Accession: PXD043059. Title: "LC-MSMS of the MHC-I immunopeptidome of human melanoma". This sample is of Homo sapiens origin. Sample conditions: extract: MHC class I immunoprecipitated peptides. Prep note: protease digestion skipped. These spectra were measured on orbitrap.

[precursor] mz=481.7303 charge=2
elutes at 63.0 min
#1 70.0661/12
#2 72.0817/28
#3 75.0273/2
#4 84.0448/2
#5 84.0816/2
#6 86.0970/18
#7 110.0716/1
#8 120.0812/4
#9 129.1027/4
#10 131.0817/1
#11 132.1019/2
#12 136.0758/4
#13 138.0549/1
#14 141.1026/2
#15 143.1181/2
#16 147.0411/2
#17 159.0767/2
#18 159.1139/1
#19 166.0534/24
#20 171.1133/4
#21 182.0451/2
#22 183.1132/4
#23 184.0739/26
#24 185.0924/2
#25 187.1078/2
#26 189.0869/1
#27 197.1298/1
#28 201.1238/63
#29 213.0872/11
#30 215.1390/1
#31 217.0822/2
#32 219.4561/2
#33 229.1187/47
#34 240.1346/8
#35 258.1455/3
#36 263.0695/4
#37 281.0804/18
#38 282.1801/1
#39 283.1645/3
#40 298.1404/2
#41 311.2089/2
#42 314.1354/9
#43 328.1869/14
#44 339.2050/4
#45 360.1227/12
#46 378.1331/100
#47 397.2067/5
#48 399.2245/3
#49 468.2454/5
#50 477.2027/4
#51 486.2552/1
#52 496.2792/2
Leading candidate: DLVASVPDM(+15.99) - confident, 99%
PTMs: oxidation on M9; Theoretical neutral mass: 961.4426 Da; Precursor error: +3.5 ppm; Backbone bonds with an ion: 7 of 8; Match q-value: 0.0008; Source protein: Dr1-associated corepressor (DRAP1, Q14919); Position in protein: 85-93; Observed mass: 961.446 Da; Residues the ladder does not order: D1-L2
Matched peaks:
- y1, 166.0534
- y2, 281.0804
- y3, 378.1331
- y4, 477.2027
- b2, 229.1187
- b3, 328.1869
- b4, 399.2245
- b5, 486.2552
- y2-CH4SO, 217.0822
- y2-H2O, 263.0695
- y3-CH4SO, 314.1354
- y3-H2O, 360.1227
- b5-H2O, 468.2454
- a2, 201.1238
- int(AS-CO), 131.0817
- int(VA-CO), 143.1181
- int(AS), 159.0767
- int(SV-CO), 159.1139
- int(VA), 171.1133
- int(PD-CO), 185.0924
- int(SV), 187.1078
- int(VP), 197.1298
- int(PD), 213.0872
- int(VAS-H2O), 240.1346
- int(VAS), 258.1455
- imm(P), 70.0661
- imm(V), 72.0817
- imm(L/I), 86.0970